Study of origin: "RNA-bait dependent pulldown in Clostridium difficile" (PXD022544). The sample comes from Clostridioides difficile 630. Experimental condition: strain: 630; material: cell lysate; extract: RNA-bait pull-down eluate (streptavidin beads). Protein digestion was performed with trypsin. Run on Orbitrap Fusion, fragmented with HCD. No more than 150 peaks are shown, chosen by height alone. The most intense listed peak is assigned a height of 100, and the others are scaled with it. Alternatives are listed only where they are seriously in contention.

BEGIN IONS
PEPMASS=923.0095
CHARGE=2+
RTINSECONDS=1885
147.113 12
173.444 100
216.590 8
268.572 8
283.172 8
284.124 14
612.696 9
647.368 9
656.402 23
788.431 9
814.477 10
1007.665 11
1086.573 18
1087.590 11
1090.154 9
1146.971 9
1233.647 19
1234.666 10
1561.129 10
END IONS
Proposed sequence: IGVKDVFGQSGTPADLLK
Match probability: 90%
Molecular formula: C83H137N21O26
Precursor error: +0.0 ppm
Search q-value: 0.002
From protein: Transketolase, central and C-terminal (Sedoheptulose-7-phosphate:D-glyceraldehyde-3-phosphate glycolaldehydetransferase) (tkt', Q185J5)
Location: 272-289
Taxon: Clostridioides difficile
Precursor neutral mass: 1844.004 Da
Peak labels:
y6: 656.402
y12: 1233.647
y11: 1086.573
PAD internal: 284.124
y1: 147.113
y8: 814.477
y15^2+: 788.431